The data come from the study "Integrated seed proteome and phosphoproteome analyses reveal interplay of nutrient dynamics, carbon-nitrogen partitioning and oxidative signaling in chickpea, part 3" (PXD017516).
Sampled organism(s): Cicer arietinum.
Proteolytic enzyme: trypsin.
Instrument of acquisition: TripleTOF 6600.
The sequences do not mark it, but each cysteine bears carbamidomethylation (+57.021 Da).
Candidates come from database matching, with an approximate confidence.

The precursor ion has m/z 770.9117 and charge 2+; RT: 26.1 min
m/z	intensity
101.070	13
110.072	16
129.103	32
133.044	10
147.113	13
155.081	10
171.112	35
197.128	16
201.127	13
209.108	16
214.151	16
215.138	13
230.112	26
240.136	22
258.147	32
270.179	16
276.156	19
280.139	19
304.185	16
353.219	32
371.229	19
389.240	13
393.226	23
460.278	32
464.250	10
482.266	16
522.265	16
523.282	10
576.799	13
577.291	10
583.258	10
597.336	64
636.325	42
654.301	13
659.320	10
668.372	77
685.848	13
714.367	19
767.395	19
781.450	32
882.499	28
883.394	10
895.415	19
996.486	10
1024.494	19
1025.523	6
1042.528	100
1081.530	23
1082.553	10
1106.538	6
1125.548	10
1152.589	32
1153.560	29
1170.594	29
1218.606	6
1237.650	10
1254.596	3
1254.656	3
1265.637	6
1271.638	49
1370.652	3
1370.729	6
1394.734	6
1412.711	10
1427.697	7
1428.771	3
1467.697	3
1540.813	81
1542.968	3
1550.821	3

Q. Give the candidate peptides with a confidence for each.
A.
* LGVTQCTIAHALEK, probability 0.99

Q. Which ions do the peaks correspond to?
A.
  1042.528 y(9)
  1540.813 parent
  668.372 y(6)
  597.336 y(5)
  1271.638 y(11)
  636.325 y(11)²⁺
  171.112 b(2)
  129.103 y(1)-H2O
  258.147 y(2)-H2O
  353.219 b(4)-H2O
  460.278 y(4)
  781.450 y(7)
  1152.589 b(11)
  1153.560 y(10)-NH3
  1170.594 y(10)
  882.499 y(8)
  230.112 int. TQ
  1081.530 b(10)
  393.226 int. IAHA
  276.156 y(2)
  280.139 int. AHA
  371.229 b(4)
  714.367 y(13)²⁺
  270.179 b(3)
  110.072 imm(H)
  197.128 int. TI-H2O
  482.266 b(5)-NH3
  576.799 b(11)²⁺
  389.240 y(3)
  101.070 imm(Q)
  147.113 y(1)
  215.138 int. TI
  685.848 y(12)²⁺
  133.044 imm(C(cam))
  577.291 y(10)-NH3²⁺
  659.320 b(6)
  1025.523 y(9)-NH3
  1370.729 y(12)
  1394.734 b(13)
  1254.596 y(11)-NH3

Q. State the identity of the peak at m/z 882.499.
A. The peak at m/z 882.499 is assigned to y(8), which represents the last 8 residues (TIAHALEK), charge 1+.

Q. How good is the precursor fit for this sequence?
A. The mass error is +0.6 ppm, as the calculated m/z is 770.9112.